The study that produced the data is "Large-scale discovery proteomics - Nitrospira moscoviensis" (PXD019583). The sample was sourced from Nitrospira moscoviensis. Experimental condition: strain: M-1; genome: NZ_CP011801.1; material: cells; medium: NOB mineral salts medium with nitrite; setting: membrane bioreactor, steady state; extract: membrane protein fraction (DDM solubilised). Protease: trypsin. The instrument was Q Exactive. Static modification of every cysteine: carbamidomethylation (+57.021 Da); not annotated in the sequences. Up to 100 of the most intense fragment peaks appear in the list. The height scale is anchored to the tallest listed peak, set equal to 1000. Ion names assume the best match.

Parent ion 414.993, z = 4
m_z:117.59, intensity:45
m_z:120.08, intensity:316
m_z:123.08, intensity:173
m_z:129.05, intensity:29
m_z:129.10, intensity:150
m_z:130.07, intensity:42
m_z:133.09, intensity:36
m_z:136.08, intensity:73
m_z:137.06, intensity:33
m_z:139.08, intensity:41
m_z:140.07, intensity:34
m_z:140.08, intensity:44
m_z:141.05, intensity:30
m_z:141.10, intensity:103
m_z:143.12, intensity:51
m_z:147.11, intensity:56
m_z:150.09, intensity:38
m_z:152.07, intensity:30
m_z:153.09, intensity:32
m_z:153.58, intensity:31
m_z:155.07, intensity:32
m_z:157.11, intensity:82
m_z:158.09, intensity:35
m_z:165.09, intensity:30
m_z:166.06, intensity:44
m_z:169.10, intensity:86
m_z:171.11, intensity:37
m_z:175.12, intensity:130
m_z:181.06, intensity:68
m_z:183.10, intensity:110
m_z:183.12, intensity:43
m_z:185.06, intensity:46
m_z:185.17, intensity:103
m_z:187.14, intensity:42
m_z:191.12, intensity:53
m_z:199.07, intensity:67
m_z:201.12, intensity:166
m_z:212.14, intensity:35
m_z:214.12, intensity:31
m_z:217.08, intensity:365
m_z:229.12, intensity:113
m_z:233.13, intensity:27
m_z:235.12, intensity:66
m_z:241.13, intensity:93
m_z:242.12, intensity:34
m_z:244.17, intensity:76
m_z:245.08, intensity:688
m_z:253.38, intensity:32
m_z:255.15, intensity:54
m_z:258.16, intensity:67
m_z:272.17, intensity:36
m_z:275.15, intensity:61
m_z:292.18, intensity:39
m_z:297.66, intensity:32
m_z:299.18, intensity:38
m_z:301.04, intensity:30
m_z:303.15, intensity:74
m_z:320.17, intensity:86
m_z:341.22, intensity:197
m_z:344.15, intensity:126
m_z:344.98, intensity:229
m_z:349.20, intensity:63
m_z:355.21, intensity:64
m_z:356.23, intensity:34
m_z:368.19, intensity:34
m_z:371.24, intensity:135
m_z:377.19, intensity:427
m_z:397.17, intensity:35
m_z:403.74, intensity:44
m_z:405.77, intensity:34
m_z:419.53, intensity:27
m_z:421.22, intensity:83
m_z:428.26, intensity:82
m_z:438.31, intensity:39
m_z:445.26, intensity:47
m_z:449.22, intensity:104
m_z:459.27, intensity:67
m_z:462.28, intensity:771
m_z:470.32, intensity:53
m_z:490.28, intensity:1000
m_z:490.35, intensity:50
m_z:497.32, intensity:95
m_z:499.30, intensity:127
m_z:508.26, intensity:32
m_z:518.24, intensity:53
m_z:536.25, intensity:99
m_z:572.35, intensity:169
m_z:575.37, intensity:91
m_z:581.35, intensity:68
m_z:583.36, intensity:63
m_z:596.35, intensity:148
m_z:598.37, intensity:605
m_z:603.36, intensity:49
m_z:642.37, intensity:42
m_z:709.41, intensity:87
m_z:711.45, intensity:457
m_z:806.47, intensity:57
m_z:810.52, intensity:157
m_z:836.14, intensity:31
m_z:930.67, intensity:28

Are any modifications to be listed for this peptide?
None to report.

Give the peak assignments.
b4 = 490.28; a4 = 462.28; y5 = 598.37; y6 = 711.45; b3 = 377.19; y3 = 341.22; y7 = 810.52; y1-H2O = 129.10; internal ITR = 371.24; internal DEV = 344.15; y4 = 497.32; a5 = 575.37; b2 = 320.17; y2 = 244.17; b2-NH3 = 303.15; immonium Y = 136.08; y5-NH3 = 581.35; internal TRP = 355.21; a3 = 349.20; y1 = 147.11; b5 = 603.36; a2 = 292.18; y3++ = 171.11; y7++ = 405.77; y6++ = 356.23

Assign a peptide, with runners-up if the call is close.
RYGLIDEVITRPPK, 0.99

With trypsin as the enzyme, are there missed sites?
After R1; 1 in total.

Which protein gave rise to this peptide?
ATP-dependent Clp protease proteolytic subunit (clpP, A0A0K2G6Z7), residues 181 to 194.